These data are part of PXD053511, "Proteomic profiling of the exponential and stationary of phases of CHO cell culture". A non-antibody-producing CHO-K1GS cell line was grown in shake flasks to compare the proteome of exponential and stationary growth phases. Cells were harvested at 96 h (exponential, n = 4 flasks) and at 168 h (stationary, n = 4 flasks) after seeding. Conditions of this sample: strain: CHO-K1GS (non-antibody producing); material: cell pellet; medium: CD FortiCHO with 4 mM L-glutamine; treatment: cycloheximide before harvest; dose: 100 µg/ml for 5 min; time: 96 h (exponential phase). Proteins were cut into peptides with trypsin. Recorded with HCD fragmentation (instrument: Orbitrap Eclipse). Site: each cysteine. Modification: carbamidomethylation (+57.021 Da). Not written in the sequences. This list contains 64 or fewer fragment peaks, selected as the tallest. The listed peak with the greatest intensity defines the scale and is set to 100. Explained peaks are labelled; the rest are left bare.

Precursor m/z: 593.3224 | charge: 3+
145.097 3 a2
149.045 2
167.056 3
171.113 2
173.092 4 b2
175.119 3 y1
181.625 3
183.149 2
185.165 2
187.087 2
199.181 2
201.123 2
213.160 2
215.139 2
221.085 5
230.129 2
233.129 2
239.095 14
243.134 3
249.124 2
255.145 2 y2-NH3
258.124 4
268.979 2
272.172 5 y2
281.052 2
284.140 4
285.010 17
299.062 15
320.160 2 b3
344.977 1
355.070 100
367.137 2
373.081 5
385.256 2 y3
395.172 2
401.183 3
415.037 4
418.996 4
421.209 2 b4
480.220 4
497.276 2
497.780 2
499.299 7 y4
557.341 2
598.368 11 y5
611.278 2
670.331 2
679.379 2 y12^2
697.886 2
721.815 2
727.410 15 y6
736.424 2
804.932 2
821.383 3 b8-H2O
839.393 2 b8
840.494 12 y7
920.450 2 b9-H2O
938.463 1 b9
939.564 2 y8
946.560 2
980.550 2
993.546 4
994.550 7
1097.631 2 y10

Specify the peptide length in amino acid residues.
16 amino acid residues.

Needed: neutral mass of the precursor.
A neutral mass of 1776.945 Da follows from (m/z − 1.00728) × 3.

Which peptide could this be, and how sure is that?
TAFTPYGTVLEVNIPR (99%)

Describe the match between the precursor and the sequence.
The expected m/z is 593.3210, making the error +2.4 ppm.

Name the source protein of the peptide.
RNA-binding protein 28 (Rbm28, A0A3L7IIC6), residues 132 to 147; the same sequence is also encoded elsewhere (other genes: 1).